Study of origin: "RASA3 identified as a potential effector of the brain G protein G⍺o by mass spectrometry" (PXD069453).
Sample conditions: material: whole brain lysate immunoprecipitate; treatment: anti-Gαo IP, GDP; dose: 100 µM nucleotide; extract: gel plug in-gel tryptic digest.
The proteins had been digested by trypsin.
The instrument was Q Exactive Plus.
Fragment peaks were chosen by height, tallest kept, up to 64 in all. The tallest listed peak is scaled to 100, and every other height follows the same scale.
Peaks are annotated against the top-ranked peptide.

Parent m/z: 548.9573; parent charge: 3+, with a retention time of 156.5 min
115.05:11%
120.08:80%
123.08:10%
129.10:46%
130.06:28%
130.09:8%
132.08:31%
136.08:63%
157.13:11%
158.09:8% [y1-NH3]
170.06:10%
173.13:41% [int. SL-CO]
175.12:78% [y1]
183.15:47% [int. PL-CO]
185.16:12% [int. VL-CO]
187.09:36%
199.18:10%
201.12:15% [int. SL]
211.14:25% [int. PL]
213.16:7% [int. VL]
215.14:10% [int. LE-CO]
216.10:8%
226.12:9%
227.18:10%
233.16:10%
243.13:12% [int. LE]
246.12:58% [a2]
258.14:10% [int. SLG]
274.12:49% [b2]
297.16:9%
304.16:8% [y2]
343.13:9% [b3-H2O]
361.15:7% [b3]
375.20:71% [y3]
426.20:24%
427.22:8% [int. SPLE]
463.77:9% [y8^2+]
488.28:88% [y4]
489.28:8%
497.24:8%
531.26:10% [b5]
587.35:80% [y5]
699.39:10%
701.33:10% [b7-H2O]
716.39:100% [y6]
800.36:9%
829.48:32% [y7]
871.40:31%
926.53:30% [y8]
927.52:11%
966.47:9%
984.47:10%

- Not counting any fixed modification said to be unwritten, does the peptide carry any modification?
  No, none.

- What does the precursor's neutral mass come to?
  The value is 1643.850 Da, the product of (m/z − 1.00728) and 3.

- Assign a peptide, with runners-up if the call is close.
  SWSLGTSPLEVLAER
Probability: 99%

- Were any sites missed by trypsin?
  None were missed.